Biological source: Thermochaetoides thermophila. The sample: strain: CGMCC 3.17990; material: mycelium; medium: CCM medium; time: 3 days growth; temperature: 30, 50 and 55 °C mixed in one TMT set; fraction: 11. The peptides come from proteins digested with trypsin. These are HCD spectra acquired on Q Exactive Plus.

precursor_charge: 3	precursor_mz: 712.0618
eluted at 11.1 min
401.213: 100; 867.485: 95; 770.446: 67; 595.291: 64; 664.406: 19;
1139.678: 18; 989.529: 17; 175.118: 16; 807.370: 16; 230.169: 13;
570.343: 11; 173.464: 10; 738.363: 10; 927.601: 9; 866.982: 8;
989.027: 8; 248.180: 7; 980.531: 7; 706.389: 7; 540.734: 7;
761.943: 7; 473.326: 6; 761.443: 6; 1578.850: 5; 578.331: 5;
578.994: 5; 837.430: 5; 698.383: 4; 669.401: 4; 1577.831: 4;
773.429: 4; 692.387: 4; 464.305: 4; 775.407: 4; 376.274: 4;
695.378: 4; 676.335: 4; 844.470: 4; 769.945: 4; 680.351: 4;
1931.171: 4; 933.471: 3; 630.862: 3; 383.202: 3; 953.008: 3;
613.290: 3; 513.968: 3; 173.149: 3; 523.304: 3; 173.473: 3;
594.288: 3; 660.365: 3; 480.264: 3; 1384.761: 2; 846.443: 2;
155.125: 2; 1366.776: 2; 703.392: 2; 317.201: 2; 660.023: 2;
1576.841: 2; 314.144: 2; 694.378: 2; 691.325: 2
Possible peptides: {"[+229.1629]-SYDPDK[+229.1629]K[+229.1629]PDPER": "secure, 99%"}
Modified residues: a TMT 6/10/11-plex tag on the N-terminus, a TMT 6/10/11-plex tag on K6 and a TMT 6/10/11-plex tag on K7
Chemical formula: C86[13C]12H155N20[15N]3O29
Mass error: -1.8 ppm
Intensity explained: 71%
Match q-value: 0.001
Source protein: Signal recognition particle subunit SRP72 (CTHT_0028810, G0S7U1)
Species: Chaetomium thermophilum
Neutral mass: 2133.164 Da
Order not shown by the fragments: P4-D5, P8-D9, P10-E11
Peak identities:
y3	401.213
b9++	867.485
y9++	770.446
b3	595.291
y7++	664.406
internal PDK[+229.1629]K[+229.1629]PD	1139.678
y1	175.118
b5	807.370
cleaved tag	230.169
internal PDK[+229.1629]	570.343
internal PDK[+229.1629]K[+229.1629]	927.601
b11++	980.531
p-NH3+++	706.389
b7++ 13C	761.943
b7++	761.443
y3-H2O	383.202
y5	613.290
y9+++	513.968
b2	480.264
b1	317.201